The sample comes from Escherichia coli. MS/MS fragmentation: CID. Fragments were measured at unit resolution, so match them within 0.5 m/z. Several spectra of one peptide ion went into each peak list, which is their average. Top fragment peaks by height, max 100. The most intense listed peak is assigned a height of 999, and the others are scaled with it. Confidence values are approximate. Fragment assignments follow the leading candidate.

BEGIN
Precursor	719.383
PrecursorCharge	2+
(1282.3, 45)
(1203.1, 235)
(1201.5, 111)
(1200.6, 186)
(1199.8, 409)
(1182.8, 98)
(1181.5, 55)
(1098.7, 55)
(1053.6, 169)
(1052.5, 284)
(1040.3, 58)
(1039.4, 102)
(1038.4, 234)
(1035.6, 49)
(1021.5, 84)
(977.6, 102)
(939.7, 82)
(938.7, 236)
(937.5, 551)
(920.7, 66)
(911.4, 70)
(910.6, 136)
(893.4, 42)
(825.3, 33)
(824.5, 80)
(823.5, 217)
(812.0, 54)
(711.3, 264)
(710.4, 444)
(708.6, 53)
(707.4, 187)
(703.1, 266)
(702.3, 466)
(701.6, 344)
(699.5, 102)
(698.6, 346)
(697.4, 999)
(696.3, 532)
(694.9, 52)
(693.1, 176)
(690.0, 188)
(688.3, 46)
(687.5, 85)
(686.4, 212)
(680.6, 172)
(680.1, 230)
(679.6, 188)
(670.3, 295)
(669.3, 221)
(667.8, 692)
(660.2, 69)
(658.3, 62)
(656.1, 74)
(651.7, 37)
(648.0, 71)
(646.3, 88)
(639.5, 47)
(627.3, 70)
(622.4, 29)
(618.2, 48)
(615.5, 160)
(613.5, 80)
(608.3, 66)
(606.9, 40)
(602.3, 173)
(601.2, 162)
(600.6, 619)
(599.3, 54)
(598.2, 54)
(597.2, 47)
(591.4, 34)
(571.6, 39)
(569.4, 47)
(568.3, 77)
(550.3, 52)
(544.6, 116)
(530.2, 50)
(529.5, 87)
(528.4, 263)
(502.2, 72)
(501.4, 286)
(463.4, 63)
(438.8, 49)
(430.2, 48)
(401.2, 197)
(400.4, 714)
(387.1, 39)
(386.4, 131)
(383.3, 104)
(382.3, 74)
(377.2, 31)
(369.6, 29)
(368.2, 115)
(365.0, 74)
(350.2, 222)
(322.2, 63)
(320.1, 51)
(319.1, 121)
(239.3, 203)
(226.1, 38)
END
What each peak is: 697.4 (b6-NH3); 400.4 (y3); 600.6 (y10++); 937.5 (y8); 696.3 (b6-H2O); 710.4 (p-H2O++); 1199.8 (y10); 698.6 (b6-NH3 isotope); 501.4 (b4); 1052.5 (y9); 528.4 (y4); 1038.4 (b9); 823.5 (y7); 239.3 (b2); 401.2 (y3 isotope); 707.4 (y6-NH3); 1053.6 (y9 isotope); 615.5 (b5); 910.6 (b8); 386.4 (b3); 368.2 (b3-H2O); 383.3 (y3-NH3); 1039.4 (b9 isotope); 529.5 (y4 isotope); 1021.5 (b9-NH3); 824.5 (y7 isotope); 382.3 (y3-H2O); 502.2 (b4 isotope); 911.4 (b8 isotope); 627.3 (y5); 598.2 (b5-NH3); 708.6 (y6-NH3 isotope); 1035.6 (y9-NH3); 597.2 (b5-H2O); 893.4 (b8-NH3)
Shortlist:
1) THFDNVPVKPQR (confidence 99%)
Mods: none
Chemical formula: C64H100N20O18
Calculated monoisotopic mass: 1436.7524 Da
Backbone bonds with an ion: 7 of 11
From protein: Glyoxylate carboligase (gcl, P0AEP7)
Location: 363-374
Protein's organism: Escherichia coli
Residues the ladder does not order: T1-H2, V6-P7, P10-R12